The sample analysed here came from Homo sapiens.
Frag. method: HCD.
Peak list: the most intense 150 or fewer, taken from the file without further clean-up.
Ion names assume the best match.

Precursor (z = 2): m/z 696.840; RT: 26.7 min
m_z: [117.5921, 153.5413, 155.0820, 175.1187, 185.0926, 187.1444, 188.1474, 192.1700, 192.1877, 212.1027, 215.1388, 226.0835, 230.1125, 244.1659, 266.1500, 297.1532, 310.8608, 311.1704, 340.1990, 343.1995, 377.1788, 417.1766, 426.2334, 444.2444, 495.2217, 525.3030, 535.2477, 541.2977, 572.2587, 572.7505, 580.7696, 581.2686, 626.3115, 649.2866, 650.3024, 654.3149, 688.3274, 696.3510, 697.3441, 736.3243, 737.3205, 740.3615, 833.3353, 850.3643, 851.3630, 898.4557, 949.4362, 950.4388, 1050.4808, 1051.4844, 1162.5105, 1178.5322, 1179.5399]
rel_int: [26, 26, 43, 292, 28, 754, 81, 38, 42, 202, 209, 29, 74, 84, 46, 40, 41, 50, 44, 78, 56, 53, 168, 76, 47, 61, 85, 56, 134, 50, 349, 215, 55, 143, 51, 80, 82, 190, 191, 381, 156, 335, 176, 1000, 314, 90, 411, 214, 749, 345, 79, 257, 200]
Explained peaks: 175.1187 -> y(1) | 377.1788 -> y(3) | 535.2477 -> y(5) | 649.2866 -> y(6) | 736.3243 -> y(7) | 850.3643 -> y(8) | 949.4362 -> y(9) | 1050.4808 -> y(10) | 1178.5322 -> y(11) | 215.1388 -> b(2) | 343.1995 -> b(3) | 444.2444 -> b(4) | 833.3353 -> y(8)-NH3 | 417.1766 -> y(8)-NH3++ | 580.7696 -> y(11)-H2O++ | 426.2334 -> b(4)-H2O | 525.3030 -> b(5)-H2O | 187.1444 -> a(2) | 688.3274 -> precursor-NH3++ | 212.1027 -> internal QT-H2O | 230.1125 -> internal QT | 188.1474 -> a(2) 13C | 581.2686 -> y(11)-H2O++ 13C | 851.3630 -> y(8) 13C | 950.4388 -> y(9) 13C | 1051.4844 -> y(10) 13C | 1179.5399 -> y(11) 13C
Best hit: TLQTVNSNGTSDR (99%)
Modified residues: none
Molecular formula: C54H93N19O24
Calculated monoisotopic mass: 1391.6641 Da
Matched intensity: 77%
Cleavages seen: 9 of 12
Residues whose order the peaks leave open: T1-L2, G9-T10, S11-D12